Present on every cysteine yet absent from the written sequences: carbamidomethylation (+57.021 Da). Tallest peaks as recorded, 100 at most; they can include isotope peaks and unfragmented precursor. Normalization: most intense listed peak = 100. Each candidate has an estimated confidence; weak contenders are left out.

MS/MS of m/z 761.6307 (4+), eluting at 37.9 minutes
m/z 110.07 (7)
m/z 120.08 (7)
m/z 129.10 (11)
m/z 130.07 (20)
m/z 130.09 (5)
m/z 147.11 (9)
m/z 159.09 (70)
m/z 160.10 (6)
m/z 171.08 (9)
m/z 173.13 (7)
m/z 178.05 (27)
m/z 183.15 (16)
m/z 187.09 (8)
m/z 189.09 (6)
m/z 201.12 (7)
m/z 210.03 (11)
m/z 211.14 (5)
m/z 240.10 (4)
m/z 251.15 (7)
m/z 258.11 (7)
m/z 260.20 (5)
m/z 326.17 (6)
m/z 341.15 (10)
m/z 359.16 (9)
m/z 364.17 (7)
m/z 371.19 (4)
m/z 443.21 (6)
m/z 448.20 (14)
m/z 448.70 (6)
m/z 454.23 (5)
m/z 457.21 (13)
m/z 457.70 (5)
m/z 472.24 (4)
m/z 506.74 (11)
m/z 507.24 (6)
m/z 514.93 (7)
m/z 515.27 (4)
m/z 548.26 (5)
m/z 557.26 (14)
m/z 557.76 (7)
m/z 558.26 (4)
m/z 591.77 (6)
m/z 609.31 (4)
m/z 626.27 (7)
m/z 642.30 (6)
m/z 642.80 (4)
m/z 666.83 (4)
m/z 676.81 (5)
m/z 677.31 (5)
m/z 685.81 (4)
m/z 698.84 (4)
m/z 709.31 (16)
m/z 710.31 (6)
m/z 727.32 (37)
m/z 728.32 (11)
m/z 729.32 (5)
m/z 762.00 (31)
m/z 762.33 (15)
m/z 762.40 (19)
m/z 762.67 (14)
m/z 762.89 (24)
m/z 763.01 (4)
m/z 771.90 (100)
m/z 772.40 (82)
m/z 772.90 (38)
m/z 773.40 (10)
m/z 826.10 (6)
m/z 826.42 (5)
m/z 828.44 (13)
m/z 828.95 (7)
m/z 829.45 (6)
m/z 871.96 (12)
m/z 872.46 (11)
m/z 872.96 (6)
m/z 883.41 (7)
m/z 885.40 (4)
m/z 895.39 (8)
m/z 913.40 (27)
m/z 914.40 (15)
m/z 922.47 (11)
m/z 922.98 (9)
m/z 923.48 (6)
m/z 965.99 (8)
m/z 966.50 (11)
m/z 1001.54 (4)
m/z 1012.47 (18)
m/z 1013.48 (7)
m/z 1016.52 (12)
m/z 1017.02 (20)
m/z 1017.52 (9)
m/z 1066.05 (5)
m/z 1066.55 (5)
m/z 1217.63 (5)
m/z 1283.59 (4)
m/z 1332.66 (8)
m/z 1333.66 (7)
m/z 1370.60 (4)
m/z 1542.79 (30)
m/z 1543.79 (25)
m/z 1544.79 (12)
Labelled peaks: 147.11 is y1 +K, 260.20 is y2 +L, 1001.54 is y8, 1217.63 is y10 +TD, 609.31 is y10^2, 1332.66 is y11 +D, 666.83 is y11^2, 1542.79 is y13 +PI, 771.90 is y13^2, 514.93 is y13^3, 828.44 is y14^2 +I, 871.96 is y15^2 +S, 922.47 is y16^2 +T, 965.99 is y17^2 +S, 1016.52 is y18^2 +T, 1066.05 is y19^2 +V, 251.15 is b2 +HL, 626.27 is b5 +CTN, 727.32 is b6 +T, 364.17 is b6^2, 913.40 is b7 +W, 457.21 is b7^2, 1012.47 is b8 +V, 506.74 is b8^2, 557.26 is b9^2 +T, 129.10 is y1-18, 130.09 is y1-17, 709.31 is b6-18, 895.39 is b7-18, 448.20 is b7-18^2, 548.26 is b9-18^2, 591.77 is b10-18^2, 1283.59 is b11-18, 642.30 is b11-18^2, 1370.60 is b12-18, 685.81 is b12-18^2, 885.40 is a7, 171.08 is int. TS-18, 173.13 is int. VT-28, 183.15 is int. IP-28, 189.09 is int. TS, 201.12 is int. VT, 211.14 is int. IP, 326.17 is int. PID, 110.07 is imm. H, 159.09 is imm. W, 160.10 is imm. W M+1, 457.70 is b7^2 M+1, 507.24 is b8^2 M+1, 515.27 is y13^3 M+1, 557.76 is b9^2 M+1, 558.26 is b9^2 M+2, 642.80 is b11-18^2 M+1, 710.31 is b6-18 M+1, 728.32 is b6 M+1, 729.32 is b6 M+2, 772.40 is y13^2 M+1, 772.90 is y13^2 M+2, 773.40 is y13^2 M+3, 828.95 is y14^2 M+1, 829.45 is y14^2 M+2, 872.46 is y15^2 M+1, 872.96 is y15^2 M+2, 914.40 is b7 M+1, 922.98 is y16^2 M+1, 923.48 is y16^2 M+2, 966.50 is y17^2 M+1, 1013.48 is b8 M+1, 1017.02 is y18^2 M+1, 1017.52 is y18^2 M+2, 1543.79 is y13 M+1, 1544.79 is y13 M+2
Putative IDs:
* HLCTNTWVTSTSIPIDTDEERPVMLK	99%
Mods: only the fixed ones
Calculated monoisotopic mass: 3042.4791 Da
Mass error: +4.8 ppm
Share of listed intensity explained: 77%
Measured neutral mass: 3042.494 Da

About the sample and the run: The biological material was derived from Homo sapiens. The sample: strain: HUVEC; material: endothelial cell lysate immunoprecipitate; treatment: VEGF; time: 60 min; method: nanoLC-MS/MS Q Exactive, label-free DDA. Proteins were digested with trypsin. MS2 fragmentation method: HCD.